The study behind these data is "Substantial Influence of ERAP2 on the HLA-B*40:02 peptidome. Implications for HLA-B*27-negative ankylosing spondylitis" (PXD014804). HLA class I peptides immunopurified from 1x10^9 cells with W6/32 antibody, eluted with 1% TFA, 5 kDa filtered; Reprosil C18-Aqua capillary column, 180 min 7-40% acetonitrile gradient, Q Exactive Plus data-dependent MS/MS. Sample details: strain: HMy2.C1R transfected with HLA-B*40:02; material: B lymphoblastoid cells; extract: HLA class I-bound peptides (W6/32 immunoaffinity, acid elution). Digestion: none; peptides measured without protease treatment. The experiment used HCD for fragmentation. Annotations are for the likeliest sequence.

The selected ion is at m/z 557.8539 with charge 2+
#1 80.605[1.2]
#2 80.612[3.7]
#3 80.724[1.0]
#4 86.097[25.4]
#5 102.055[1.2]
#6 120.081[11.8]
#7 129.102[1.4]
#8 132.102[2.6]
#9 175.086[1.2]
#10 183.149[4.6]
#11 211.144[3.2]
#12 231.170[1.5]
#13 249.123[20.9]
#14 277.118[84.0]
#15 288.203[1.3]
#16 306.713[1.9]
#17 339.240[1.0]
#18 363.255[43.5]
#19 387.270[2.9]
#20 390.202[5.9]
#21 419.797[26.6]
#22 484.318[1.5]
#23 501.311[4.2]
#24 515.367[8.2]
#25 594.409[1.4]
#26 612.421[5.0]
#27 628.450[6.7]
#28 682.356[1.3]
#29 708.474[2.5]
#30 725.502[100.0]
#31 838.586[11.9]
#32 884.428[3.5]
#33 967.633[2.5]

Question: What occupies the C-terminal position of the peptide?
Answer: Leucine or isoleucine, symbol L/I.

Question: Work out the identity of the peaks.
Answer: 132.102 (y1 +L), 288.203 (y2 +R), 387.270 (y3 +V), 515.367 (y4 +K), 628.450 (y5 +I), 725.502 (y6 +P), 363.255 (y6²⁺), 838.586 (y7 +I), 419.797 (y7²⁺), 967.633 (y8 +E), 484.318 (y8²⁺), 277.118 (b2 +FE), 390.202 (b3 +I), 708.474 (y6-NH3), 249.123 (a2), 183.149 (int. IP-CO), 211.144 (int. IP), 339.240 (int. PIK), 594.409 (int. PIKVR), 86.097 (L/I immonium), 102.055 (E immonium), 120.081 (F immonium)

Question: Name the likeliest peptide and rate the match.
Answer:
#1 FEIPIKVRL | 0.99

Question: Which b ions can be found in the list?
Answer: b2 and b3.

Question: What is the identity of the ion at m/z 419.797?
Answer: m/z 419.797 is labelled y7²⁺, which refers to the last 7 residues (IPIKVRL), charge 2+.

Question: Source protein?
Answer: Long-chain-fatty-acid--CoA ligase 4 (ACSL4, O60488), residues 665 to 673.